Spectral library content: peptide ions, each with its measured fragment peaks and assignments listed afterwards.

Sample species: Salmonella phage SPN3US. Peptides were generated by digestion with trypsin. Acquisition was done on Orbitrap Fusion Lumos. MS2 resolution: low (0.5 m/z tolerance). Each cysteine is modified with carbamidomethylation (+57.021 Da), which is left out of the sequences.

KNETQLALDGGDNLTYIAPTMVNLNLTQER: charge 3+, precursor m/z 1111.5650
129.16 49
136.03 69 imm(Y)
175.09 69 y1
185.07 40
199.15 46
230.13 33
249.24 36
277.13 44
312.21 56
330.16 40
333.20 48
389.15 38
401.20 42
412.22 33
429.22 32
432.22 40 y3
457.16 35
490.26 33
505.23 32
506.27 33
509.17 32
516.16 35
526.26 48
533.19 57 y4
543.25 96
544.19 83
545.33 42
554.35 37
583.27 34
601.17 39 b5
612.22 35
615.18 38
646.39 40 y5
656.21 57
657.32 43
667.16 32
671.38 43
673.23 36
708.42 59
709.28 34
714.29 97 b6
735.41 43 b14^2+
743.99 35
748.23 33
760.27 58 y6
767.27 34
768.29 62
785.31 79 b7
786.19 78
787.20 49
801.27 32
839.35 34
867.61 37 b16^2+
873.39 47 y7
888.32 38
898.40 54 b8
899.39 34 b8 iso1
987.38 93 y8
988.32 54 y8 iso1
1002.44 35
1013.37 38 b9
1086.50 31 y9
1415.64 100 y12
1416.56 53 y12 iso1
Certainty: confident

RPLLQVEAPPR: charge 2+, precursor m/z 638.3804
110.19 4
112.12 7
129.18 9 a1
130.10 3
136.08 5
140.03 4
157.02 27 y1-H2O
158.04 4
159.09 3
165.99 3
169.15 4
175.20 17 y1
183.12 5
195.18 3
197.13 4
211.20 3
212.18 3
215.18 3
229.26 3
234.24 3
235.12 3
254.15 3
255.25 6
275.08 5
309.21 3
310.24 3
351.17 3 y3-H2O
352.09 29 y3-NH3
369.15 15 y3
405.06 4
418.87 4
421.29 4
423.30 4
440.27 50 y4
480.30 4 b4
495.23 3
560.39 7 y10^2+
569.25 3 y5
607.97 6
608.88 16
620.26 5
621.27 4
629.60 100 parent-H2O^2+
630.48 15
668.28 4 y6
707.39 3 b6
720.41 3
791.38 4
796.35 4 y7
808.32 5
819.51 8 b7-NH3
836.41 39 b7
837.34 5 b7 iso1
879.45 8 a8
890.61 3
907.39 30 b8
908.47 3 b8 iso1
909.49 4 y8
1004.58 4
1022.48 5 y9
1024.31 4
1119.58 30 y10
1120.43 5 y10 iso1
1216.76 3
Certainty: confident

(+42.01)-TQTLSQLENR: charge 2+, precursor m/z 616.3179
110.16 9
120.15 6
129.12 8
143.21 40
147.13 6
169.12 10
175.18 15 y1
184.11 7
187.30 8
195.17 6
197.23 6
201.17 6
210.15 8
212.11 13
226.19 25
227.16 7
237.21 7
240.13 9
244.19 6 a2
246.21 11
254.14 69 b2-H2O
258.13 13
272.19 10 b2 or y2-NH3
289.19 17 y2
311.16 9
314.22 11
319.30 6
325.21 7
335.30 6
337.19 32
338.16 9
353.20 27
355.20 26 b3-H2O
357.21 8
371.26 25
385.34 10
405.28 7
418.22 18 y3
422.25 6
442.26 7
450.22 10
456.31 6
484.29 7
517.47 6
518.28 10
531.29 21 y4
535.64 6
572.44 6
580.56 6
584.24 8
589.72 11
598.34 19
599.30 14
607.48 12 parent-H2O^2+
659.35 19 y5
711.23 6
729.36 7 y6-NH3
746.35 91 y6
761.42 6
857.47 6
859.45 44 y7
898.28 8
960.48 100 y8
961.51 10 y8 iso1
Certainty: confident